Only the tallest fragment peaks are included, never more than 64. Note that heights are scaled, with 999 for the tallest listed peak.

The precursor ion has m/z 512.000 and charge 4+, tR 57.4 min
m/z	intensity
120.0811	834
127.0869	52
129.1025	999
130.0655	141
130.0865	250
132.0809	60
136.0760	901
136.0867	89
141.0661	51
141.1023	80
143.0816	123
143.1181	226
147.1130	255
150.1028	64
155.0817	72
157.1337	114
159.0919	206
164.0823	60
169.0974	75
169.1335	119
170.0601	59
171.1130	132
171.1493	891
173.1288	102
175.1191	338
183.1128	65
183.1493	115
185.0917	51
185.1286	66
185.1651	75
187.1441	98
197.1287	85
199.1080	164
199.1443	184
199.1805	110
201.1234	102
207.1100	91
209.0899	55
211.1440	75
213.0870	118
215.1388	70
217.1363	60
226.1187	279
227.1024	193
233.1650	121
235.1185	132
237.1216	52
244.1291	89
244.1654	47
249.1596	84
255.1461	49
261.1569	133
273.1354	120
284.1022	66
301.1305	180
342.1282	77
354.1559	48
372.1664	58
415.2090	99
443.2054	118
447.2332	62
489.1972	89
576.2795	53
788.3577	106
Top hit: VVAAYHPEFDKPDEWNK
Match probability: 0.90
Mods: none
Theoretical neutral mass: 2043.9690 Da
Bonds covered: 6 of 16
Measured neutral mass: 2043.971 Da
Fragment matches: {"129.10": "y1-18", "136.08": "imm. Y", "171.15": "a2", "120.08": "imm. F", "147.11": "y1", "130.09": "y1-17", "159.09": "imm. W", "199.14": "b2", "261.16": "y2", "443.21": "int. AAYH", "788.36": "y6", "489.20": "int. PEFD", "244.13": "y2-17", "342.13": "int. PDE", "447.23": "y3", "372.17": "int. AYH", "576.28": "y4"}

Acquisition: The sample: organism: wastewater treatment plant microbial community; extract: total protein, tryptic peptides. enzyme=trypsin. Recorded with HCD fragmentation (instrument: Q Exactive Plus).